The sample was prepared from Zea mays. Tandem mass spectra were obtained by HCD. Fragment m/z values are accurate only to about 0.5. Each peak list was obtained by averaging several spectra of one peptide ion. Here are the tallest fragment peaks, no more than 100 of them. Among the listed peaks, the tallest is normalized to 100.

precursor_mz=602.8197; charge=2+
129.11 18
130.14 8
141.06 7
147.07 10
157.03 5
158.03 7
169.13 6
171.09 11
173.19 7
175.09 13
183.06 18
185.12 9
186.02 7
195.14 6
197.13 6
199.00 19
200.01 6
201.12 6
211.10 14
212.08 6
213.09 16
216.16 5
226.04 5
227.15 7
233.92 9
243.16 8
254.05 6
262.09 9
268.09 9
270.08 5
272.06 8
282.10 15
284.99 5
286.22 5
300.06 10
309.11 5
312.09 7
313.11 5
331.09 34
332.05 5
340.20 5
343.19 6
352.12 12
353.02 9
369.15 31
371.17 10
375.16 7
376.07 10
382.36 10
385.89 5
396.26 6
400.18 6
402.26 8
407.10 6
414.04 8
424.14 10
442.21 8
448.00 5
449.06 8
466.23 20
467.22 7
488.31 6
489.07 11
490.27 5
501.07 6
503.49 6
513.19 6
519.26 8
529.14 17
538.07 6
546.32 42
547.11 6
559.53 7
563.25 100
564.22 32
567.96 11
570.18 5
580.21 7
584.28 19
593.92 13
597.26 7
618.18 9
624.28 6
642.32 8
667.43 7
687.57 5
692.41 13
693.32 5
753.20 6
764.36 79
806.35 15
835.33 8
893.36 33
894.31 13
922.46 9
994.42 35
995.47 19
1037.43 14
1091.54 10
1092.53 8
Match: LPTSNEPPPPR
Est. probability: 0.99
Modifications: none
Chemical formula: C53H85N15O17
Monoisotopic mass: 1203.6248 Da
Order taken from the database: none
Interpreted peaks:
m/z 175.09: y1 +R
m/z 272.06: y2 +P
m/z 369.15: y3 +P
m/z 466.23: y4 +P
m/z 563.25: y5 +P
m/z 282.10: y5++
m/z 692.41: y6 +E
m/z 806.35: y7 +N
m/z 893.36: y8 +S
m/z 994.42: y9 +T
m/z 1091.54: y10 +P
m/z 546.32: y10++
m/z 211.10: b2 +LP
m/z 312.09: b3 +T
m/z 513.19: b5 +SN
m/z 642.32: b6 +E
m/z 157.03: y1-H2O
m/z 158.03: y1-NH3
m/z 352.12: y3-NH3
m/z 624.28: b6-H2O
m/z 183.06: a2
m/z 371.17: a4
m/z 593.92: precursor-H2O++
m/z 467.22: y4 13C
m/z 564.22: y5 13C
m/z 693.32: y6 13C
m/z 894.31: y8 13C
m/z 995.47: y9 13C
m/z 1092.53: y10 13C